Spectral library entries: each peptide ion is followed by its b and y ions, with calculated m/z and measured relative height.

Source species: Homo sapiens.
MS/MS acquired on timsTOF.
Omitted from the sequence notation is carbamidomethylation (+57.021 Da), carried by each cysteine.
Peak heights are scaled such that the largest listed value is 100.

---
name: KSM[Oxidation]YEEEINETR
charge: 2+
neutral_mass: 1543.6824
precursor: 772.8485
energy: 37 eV
MZ: [1329.563,1182.527,1026.445,1019.464,913.361,890.421,784.318,761.379,655.276,632.336,526.233,519.252]
rel: [60,36,23,100,23,64,56,32,61,39,53,64]
label: ["y(10)","y(9)","b(8)","y(8)","b(7)","y(7)","b(6)","y(6)","b(5)","y(5)","b(4)","y(4)"]

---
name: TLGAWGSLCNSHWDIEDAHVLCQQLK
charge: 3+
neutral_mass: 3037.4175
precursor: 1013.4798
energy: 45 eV
MZ: [1568.774,1453.747,1412.650,1390.121,1348.621,1255.581,1227.070,1183.554,1182.047,1127.012,1125.505,1060.488,1046.997,1025.556,989.976,946.445,914.410,888.497,877.930,789.429,727.377,676.345,673.330,586.298,548.800,529.277,516.314,513.282,343.198,272.160,260.197,215.139]
rel: [36,35,30,53,64,65,35,72,35,59,47,25,33,22,100,36,39,67,81,39,43,50,38,22,72,42,71,35,47,31,41,96]
label: ["y(13)","y(12)","y(24)^2+","b(24)^2+","y(22)^2+","y(21)^2+","y(20)^2+","y(19)^2+","b(21)^2+","y(18)^2+","b(20)^2+","b(10)","y(17)^2+","y(8)","y(16)^2+","b(9)","b(16)^2+","y(7)","y(14)^2+","y(6)","y(12)^2+","y(5)","b(7)","b(6)","y(9)^2+","b(5)","y(4)","y(8)^2+","b(4)","b(3)","y(2)","b(2)"]

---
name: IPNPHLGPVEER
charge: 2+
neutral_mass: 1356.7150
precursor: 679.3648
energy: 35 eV
MZ: [1244.638,1147.585,1054.568,1033.542,936.490,799.431,729.404,686.347,672.383,629.325,559.299,422.240,325.187,304.162]
rel: [36,67,76,54,60,40,70,88,48,25,100,36,47,60]
label: ["y(11)","y(10)","b(10)","y(9)","y(8)","y(7)","b(7)","y(6)","b(6)","y(5)","b(5)","b(4)","b(3)","y(2)"]

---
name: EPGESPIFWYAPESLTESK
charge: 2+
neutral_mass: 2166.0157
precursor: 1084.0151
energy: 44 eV
MZ: [1374.636,1310.626,1124.547,961.484,890.447,857.404,710.336,500.199,413.167,363.187]
rel: [82,39,95,65,43,72,54,65,65,100]
label: ["b(12)","y(11)","y(10)","y(9)","y(8)","b(8)","b(7)","b(5)","b(4)","y(3)"]

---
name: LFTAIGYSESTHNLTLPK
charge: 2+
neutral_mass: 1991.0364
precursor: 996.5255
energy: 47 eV
MZ: [1446.722,1226.638,1139.605,982.488,822.483,685.424,546.329,433.245,362.207,244.166]
rel: [45,38,69,47,76,74,30,24,100,60]
label: ["y(13)","y(11)","y(10)","b(9)","y(7)","y(6)","b(5)","b(4)","b(3)","y(2)"]

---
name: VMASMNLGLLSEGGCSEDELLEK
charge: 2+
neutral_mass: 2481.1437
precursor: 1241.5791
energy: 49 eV
MZ: [1246.617,1236.541,1117.574,1030.542,962.468,917.458,747.353,746.393,634.269,631.366,520.226,389.239]
rel: [58,55,58,37,100,49,63,93,81,61,44,44]
label: ["b(12)","y(11)","b(11)","b(10)","y(8)","b(9)","b(7)","y(6)","b(6)","y(5)","b(5)","y(3)"]

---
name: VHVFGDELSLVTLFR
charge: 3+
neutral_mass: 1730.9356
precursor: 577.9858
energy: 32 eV
MZ: [984.479,835.504,784.362,748.472,655.320,635.388,536.319,483.271,435.271,336.203,322.187,237.135]
rel: [40,56,44,27,64,71,72,100,34,49,97,82]
label: ["b(9)","y(7)","b(7)","y(6)","b(6)","y(5)","y(4)","b(4)","y(3)","b(3)","y(2)","b(2)"]

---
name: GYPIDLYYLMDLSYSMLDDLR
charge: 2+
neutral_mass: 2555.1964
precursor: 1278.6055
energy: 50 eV
MZ: [1344.618,1099.509,1098.551,1012.477,985.467,822.403,762.381,546.256]
rel: [100,76,90,51,53,76,55,76]
label: ["b(11)","y(9)","b(9)","y(8)","b(8)","b(7)","y(6)","b(5)"]

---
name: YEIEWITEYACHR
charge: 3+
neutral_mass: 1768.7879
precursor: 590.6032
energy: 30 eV
MZ: [1235.563,1049.483,936.399,935.451,835.352,803.870,739.348,721.319,706.309,682.806,618.285,543.246,535.240,525.245,468.703,293.113]
rel: [49,20,100,35,41,72,82,40,65,57,60,44,40,82,84,30]
label: ["y(9)","y(8)","y(7)","b(7)","y(6)","y(12)^2+","y(11)^2+","b(5)","y(5)","y(10)^2+","y(9)^2+","y(4)","b(4)","y(8)^2+","y(7)^2+","b(2)"]

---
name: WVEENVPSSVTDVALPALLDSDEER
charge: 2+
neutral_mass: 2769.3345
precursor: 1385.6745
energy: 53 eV
MZ: [1513.717,1442.680,1144.548,1127.537,757.352,750.290]
rel: [72,87,54,67,67,100]
label: ["b(14)","b(13)","y(10)","b(10)","b(6)","y(6)"]